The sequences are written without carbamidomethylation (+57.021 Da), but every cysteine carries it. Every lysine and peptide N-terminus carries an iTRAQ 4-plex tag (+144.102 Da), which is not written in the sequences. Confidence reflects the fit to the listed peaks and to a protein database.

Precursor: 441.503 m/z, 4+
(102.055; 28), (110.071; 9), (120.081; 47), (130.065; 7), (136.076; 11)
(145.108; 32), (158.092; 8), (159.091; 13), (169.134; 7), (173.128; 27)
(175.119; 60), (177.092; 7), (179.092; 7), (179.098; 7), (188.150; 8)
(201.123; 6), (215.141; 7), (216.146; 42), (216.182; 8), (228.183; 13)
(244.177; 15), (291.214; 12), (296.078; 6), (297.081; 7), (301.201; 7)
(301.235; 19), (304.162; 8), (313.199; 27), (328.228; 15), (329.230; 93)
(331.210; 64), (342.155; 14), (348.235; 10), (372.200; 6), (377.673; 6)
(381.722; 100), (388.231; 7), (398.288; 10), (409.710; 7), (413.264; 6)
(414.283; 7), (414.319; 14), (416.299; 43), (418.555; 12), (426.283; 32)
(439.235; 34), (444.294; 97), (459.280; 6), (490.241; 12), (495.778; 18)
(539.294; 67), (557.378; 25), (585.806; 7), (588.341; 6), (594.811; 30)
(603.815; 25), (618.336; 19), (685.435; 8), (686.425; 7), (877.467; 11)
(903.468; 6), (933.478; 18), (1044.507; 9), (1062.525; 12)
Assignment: VSILESLDKWER, 99%
Mods: only the fixed ones
Elemental formula: C74[13C]6H131N19[15N]2O23
Theoretical neutral mass: 1761.9869 Da
Explained intensity: 62%
Cleavages seen: 11 of 11
Observed mass: 1761.983 Da
Residues whose order the peaks leave open: none
Fragment matches: 102.055 (immonium E), 145.108 (tag ion), 158.092 (y1-NH3+), 159.091 (immonium W), 173.128 (internal SI-CO), 175.119 (y1+), 201.123 (internal SI), 216.182 (a1+), 244.177 (b1+), 304.162 (y2+), 313.199 (b2-H2O+), 331.210 (b2+), 381.722 (y4++), 388.231 (internal DK), 416.299 (a3+), 426.283 (b3-H2O+), 439.235 (y5++), 444.294 (b3+), 459.280 (internal KW), 490.241 (y3+), 495.778 (y6++), 539.294 (y7++), 557.378 (b4+), 594.811 (y8-H2O++), 603.815 (y8++), 686.425 (b5+), 877.467 (y5+)

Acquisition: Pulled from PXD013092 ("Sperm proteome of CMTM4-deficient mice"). The sample was prepared from Mus musculus. Sample conditions: material: sperm; itraq mix: Cmtm4 knockout and wild type. Digestion was done with trypsin. Instrument for these spectra: Q Exactive.